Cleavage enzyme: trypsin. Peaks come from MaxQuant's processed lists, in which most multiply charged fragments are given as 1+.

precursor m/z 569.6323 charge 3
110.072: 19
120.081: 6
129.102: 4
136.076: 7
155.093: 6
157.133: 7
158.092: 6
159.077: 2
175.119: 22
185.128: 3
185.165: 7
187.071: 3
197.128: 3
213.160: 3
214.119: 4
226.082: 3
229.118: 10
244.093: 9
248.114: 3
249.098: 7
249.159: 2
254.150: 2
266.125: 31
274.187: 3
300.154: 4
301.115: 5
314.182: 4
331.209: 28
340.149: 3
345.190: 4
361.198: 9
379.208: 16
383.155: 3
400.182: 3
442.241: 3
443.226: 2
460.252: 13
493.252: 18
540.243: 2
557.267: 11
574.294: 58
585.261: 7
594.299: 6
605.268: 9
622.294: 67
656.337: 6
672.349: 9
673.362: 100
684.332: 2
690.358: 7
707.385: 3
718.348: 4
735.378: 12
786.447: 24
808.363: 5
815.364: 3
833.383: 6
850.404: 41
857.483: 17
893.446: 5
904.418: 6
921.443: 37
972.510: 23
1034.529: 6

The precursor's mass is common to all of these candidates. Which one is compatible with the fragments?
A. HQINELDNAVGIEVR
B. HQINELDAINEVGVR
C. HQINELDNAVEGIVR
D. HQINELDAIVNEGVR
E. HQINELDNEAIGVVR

The peptide is HQINELDAIVNEGVR (D).

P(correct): 99%
Peak identities:
110.072	imm(H)
157.133	internal AI-28
158.092	y1-17
159.077	internal DA-28
175.119	y1
185.128	internal AI
185.165	internal IV-28
187.071	internal DA
213.160	internal IV
214.119	internal VN
226.082	internal NE-18
229.118	internal LD
244.093	internal NE
248.114	b2-18
249.098	b2-17
266.125	b2
274.187	y2
300.154	internal LDA
301.115	internal NEG
314.182	y3-17
331.209	y3
361.198	b3-18
379.208	b3
400.182	internal VNEG
442.241	y4-18
443.226	y4-17
460.252	y4
493.252	b4
557.267	y5-17
574.294	y5
594.299	a5
605.268	b5-17
622.294	b5
656.337	y6-17
673.362	y6
707.385	a6
718.348	b6-17
735.378	b6
786.447	y7
833.383	b7-17
850.404	b7
857.483	y8
893.446	a8
904.418	b8-17
921.443	b8
972.510	y9
1034.529	b9